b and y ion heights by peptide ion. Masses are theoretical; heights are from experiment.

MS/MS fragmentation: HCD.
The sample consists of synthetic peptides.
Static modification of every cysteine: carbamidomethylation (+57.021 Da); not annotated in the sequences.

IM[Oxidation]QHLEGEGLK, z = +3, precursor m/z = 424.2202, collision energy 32
[147.11:892] y1
[260.20:150] y2
[261.13:113] b2
[263.63:74] b4^2
[317.22:605] y3
[320.17:27] b5^2
[373.21:20] y7^2
[389.19:106] b3
[441.74:824] y8^2
[446.26:62] y4
[477.72:23] b8^2
[503.28:812] y5
[505.77:48] y9^2
[526.24:435] b4
[562.77:28] b10^2
[579.28:942] y10^2
[632.33:999] y6
[639.33:44] b5
[745.41:895] y7
[768.37:50] b6
[825.39:36] b7
[882.47:660] y8
[954.43:25] b8
[1010.53:37] y9
[1011.46:179] b9

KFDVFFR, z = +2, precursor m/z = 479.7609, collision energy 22
[175.12:37] y1
[276.17:86] b2
[322.19:26] y2
[391.20:76] b3
[415.71:14] y6^2
[469.26:125] y3
[490.27:39] b4
[568.32:194] y4
[637.33:12] b5
[683.35:572] y5
[784.40:19] b6
[830.42:999] y6

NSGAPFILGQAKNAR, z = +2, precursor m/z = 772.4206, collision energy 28
[175.12:27] y1
[202.08:167] b2
[246.16:15] y2
[259.10:323] b3
[330.14:231] b4
[360.20:47] y3
[427.19:15] b5
[429.25:10] y8^2
[485.79:25] y9^2
[488.29:31] y4
[559.33:71] y10^2
[559.33:71] y5
[574.26:31] b6
[607.85:999] y11^2
[643.37:86] y12^2
[671.88:127] y13^2
[715.40:71] y14^2
[744.41:366] y7
[800.43:33] b8
[857.50:302] y8
[970.58:113] y9
[985.51:8] b10
[1056.55:7] b11
[1117.65:51] y10
[1214.70:576] y11
[1285.74:13] y12
[1342.76:20] y13
[1369.72:7] b14
[1429.79:4] y14

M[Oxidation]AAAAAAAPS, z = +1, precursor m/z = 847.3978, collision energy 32
[203.10:153] y2
[219.08:283] b2
[274.14:27] y3
[290.12:415] b3
[361.15:556] b4
[416.21:5] y5
[432.19:658] b5
[487.25:5] y6
[503.23:900] b6
[574.27:999] b7
[645.30:218] b8
[742.36:4] b9

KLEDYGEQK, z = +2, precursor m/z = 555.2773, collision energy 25
[147.11:251] y1
[242.19:221] b2
[275.17:447] y2
[353.67:8] b6^2
[371.23:128] b3
[404.21:19] y3
[418.20:23] b7^2
[461.24:128] y4
[482.22:11] b8^2
[486.26:515] b4
[491.23:34] y8^2
[624.30:675] y5
[649.32:89] b5
[706.34:58] b6
[739.33:292] y6
[835.38:551] b7
[868.37:926] y7
[963.44:232] b8
[981.45:999] y8